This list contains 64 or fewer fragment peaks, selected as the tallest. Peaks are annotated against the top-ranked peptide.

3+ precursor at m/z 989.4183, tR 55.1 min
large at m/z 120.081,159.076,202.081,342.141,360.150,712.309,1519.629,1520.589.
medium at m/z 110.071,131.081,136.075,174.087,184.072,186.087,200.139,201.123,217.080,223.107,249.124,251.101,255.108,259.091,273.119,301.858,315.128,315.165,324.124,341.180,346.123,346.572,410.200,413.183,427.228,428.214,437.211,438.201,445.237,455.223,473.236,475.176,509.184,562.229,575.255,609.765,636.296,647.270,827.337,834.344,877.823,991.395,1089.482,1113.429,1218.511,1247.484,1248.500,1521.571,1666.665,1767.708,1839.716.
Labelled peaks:
imm. H 110.071
imm. F 120.081
a2+ 131.081
imm. Y 136.075
b2+ 159.076
internal NS-CO 174.087
internal NS-H2O 184.072
internal AN 186.087
internal SL 201.123
internal NS 202.081
internal SE 217.080
y2+ 223.107
internal TF 249.124
internal YS 251.101
b3-H2O+ 255.108
internal EE 259.091
b3+ 273.119
internal NSL 315.165
b4-H2O+ 342.141
internal SEE 346.123
b4+ 360.150
a5+ 445.237
b5-H2O+ 455.223
b5+ 473.236
internal YSEE 509.184
y6+ 575.255
y11++ 609.765
b6+ 636.296
y7+ 712.309
y8+ 827.337
y10+ 1089.482
y11+ 1218.511
y15+ 1666.665
y16+ 1767.708
Likeliest peptide: SANSLYSEEFATFGEDEVYDHSHAGGF 0.99
Precursor mass error: +0.5 ppm; Explained intensity: 62%; Backbone bonds with an ion: 13 of 26; Neutral mass: 2965.233 Da; Specificity: one end was not made by the enzyme; Stretches of unproven order: S1-A2, S7-A11, F13-D16, V18-Y19, S22-G25, G26-F27

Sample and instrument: The protein sample was treated with trypsin for digestion. For these measurements the instrument was Q Exactive and fragmentation was done by HCD.